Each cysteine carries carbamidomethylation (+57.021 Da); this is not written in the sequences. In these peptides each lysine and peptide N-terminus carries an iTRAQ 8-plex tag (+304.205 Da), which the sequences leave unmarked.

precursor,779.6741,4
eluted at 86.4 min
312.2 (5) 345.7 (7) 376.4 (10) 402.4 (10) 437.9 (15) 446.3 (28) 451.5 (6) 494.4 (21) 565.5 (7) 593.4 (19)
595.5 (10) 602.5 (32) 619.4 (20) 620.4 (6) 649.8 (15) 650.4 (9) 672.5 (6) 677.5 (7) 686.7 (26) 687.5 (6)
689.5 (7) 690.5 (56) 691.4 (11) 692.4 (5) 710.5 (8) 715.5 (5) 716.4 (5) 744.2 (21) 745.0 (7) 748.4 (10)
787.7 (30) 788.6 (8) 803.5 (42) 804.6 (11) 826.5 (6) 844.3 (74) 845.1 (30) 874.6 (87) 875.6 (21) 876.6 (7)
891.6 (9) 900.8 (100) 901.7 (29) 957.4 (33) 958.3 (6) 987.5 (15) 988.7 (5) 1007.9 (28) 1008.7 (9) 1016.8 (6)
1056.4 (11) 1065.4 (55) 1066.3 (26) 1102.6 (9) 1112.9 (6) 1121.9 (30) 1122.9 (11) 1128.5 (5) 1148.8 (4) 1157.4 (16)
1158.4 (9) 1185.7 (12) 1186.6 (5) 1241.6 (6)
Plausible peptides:
#1 ANEALAIDTLLISDELFRHQDVATR | 0.99
Modifications: only the fixed ones; Precursor mass error: +1.8 ppm; Backbone bonds with an ion: 17 of 24; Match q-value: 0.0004
Peaks accounted for: 376.4 [b1+]; 402.4 [b5++]; 437.9 [b6++]; 446.3 [y4+]; 494.4 [b7++]; 565.5 [y9++]; 602.5 [b9++]; 619.4 [b3+]; 620.4 [b3+ isotope]; 686.7 [y11++]; 689.5 [y6+]; 690.5 [b4+]; 691.4 [b4+ isotope]; 710.5 [y18+++]; 744.2 [y12++]; 748.4 [y19+++]; 787.7 [y13++]; 803.5 [b5+]; 804.6 [b5+ isotope]; 826.5 [y7+]; 844.3 [y14++]; 874.6 [b6+]; 875.6 [b6+ isotope]; 900.8 [y15++]; 957.4 [y16++]; 987.5 [b7+]; 988.7 [b7+ isotope]; 1007.9 [y17++]; 1065.4 [y18++]; 1102.6 [b8+]; 1121.9 [y19++]; 1157.4 [y20++]; 1185.7 [b9-H2O+]

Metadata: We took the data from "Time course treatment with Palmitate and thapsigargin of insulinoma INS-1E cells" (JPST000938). The analysed material came from Rattus rattus. The sample: material: INS-1E insulinoma cells; strain: INS-1E. The sample was digested using trypsin. These are CID spectra acquired on LTQ Orbitrap Velos. Expect fragment mass errors of up to 0.5 m/z.